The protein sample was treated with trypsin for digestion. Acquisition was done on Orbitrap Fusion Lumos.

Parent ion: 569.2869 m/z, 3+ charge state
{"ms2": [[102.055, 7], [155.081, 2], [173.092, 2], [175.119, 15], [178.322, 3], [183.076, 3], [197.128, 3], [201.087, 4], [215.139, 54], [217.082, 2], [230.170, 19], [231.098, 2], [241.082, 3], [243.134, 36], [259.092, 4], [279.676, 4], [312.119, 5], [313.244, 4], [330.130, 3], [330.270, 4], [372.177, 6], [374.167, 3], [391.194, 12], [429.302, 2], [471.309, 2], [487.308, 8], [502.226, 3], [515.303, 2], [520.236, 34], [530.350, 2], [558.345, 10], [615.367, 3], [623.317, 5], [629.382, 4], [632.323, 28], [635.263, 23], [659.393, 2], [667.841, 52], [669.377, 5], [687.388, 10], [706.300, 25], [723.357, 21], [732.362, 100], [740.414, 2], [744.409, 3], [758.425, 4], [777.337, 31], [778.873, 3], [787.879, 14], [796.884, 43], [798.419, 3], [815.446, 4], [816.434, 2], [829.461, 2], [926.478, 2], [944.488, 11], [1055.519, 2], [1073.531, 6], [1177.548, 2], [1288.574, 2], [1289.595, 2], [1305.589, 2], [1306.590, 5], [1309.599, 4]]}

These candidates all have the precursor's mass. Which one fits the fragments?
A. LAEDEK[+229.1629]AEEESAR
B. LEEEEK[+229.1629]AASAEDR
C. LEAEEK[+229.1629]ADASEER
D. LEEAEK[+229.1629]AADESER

Which one? D, LEEAEK[+229.1629]AADESER. For the b and y ions, the match counts are 2 for A, 6 for B, 8 for C and 12 for D.

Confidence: 99%
Annotation: imm(E) 102.055, EA-CO internal 173.092, y1 175.119, EA-H2O internal 183.076, EA internal 201.087, a2 215.139, ES internal 217.082, intact tag 230.170, EE-CO internal 231.098, EE-H2O internal 241.082, b2 243.134, EE internal 259.092, EEA-H2O internal 312.119, EEA internal 330.130, b3 372.177, y3-NH3 374.167, y3 391.194, K[+229.1629]A internal 429.302, EK[+229.1629] internal 487.308, y4-H2O 502.226, y4 520.236, AEK[+229.1629] internal 558.345, K[+229.1629]AAD internal 615.367, y9-H2O 2+ 623.317, AEK[+229.1629]A internal 629.382, y9 2+ 632.323, y5 635.263, y10 2+ 667.841, EAEK[+229.1629] internal 687.388, y6 706.300, y11-H2O 2+ 723.357, y11 2+ 732.362, y7 777.337, y12-H2O 2+ 787.879, y12 2+ 796.884